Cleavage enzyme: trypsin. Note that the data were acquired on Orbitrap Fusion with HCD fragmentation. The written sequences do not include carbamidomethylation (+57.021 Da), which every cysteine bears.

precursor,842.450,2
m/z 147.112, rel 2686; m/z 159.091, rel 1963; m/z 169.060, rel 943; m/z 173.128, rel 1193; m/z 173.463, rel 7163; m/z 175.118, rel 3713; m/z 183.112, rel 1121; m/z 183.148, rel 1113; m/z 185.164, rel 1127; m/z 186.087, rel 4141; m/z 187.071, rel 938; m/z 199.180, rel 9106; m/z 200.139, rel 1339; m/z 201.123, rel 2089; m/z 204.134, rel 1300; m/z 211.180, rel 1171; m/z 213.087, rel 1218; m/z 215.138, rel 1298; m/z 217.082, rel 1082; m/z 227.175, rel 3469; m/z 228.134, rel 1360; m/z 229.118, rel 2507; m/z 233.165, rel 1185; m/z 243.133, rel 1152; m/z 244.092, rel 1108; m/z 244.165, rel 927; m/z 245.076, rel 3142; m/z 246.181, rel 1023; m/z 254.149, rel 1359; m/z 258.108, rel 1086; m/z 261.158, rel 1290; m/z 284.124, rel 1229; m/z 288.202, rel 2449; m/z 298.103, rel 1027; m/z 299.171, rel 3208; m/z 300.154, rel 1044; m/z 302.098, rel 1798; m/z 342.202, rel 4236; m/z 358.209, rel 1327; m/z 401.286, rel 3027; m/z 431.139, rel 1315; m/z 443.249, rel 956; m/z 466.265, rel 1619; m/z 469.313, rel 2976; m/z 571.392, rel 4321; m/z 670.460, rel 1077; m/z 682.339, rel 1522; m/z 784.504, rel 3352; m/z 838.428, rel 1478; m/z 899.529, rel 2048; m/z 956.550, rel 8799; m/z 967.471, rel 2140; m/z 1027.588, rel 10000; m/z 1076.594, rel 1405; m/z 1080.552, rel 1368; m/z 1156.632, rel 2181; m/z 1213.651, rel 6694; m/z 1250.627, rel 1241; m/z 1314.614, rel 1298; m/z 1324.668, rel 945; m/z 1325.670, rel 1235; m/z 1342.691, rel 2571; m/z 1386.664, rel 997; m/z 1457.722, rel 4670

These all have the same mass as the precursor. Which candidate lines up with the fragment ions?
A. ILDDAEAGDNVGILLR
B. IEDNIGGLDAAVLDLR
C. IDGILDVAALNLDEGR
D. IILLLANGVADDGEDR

The answer is A, ILDDAEAGDNVGILLR. b and y ions with a match: 14 for A, 3 for B, 2 for C and 3 for D.

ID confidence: 99%
Annotated peaks:
- 175.118: y(1)
- 187.071: int. DA
- 199.180: a(2)
- 201.123: int. LD-28
- 227.175: b(2)
- 229.118: int. LD
- 244.092: int. AGD
- 258.108: int. EAG
- 288.202: y(2)
- 302.098: int. DDA
- 342.202: b(3)
- 401.286: y(3)
- 431.139: int. DDAE
- 571.392: y(5)
- 670.460: y(6)
- 784.504: y(7)
- 899.529: y(8)
- 956.550: y(9)
- 1027.588: y(10)
- 1156.632: y(11)
- 1325.670: y(13)-17
- 1342.691: y(13)
- 1457.722: y(14)
Apparently also in the isolation window: ANLASM[Oxidation]IEGVTDGYVK (2+), giving y(1) 147.112, b(2) 186.087, y(2) 246.181, b(3) 299.171, y(4) 466.265, y(6) 682.339, y(8) 838.428, y(9) 967.471, y(10) 1080.552, y(12) 1314.614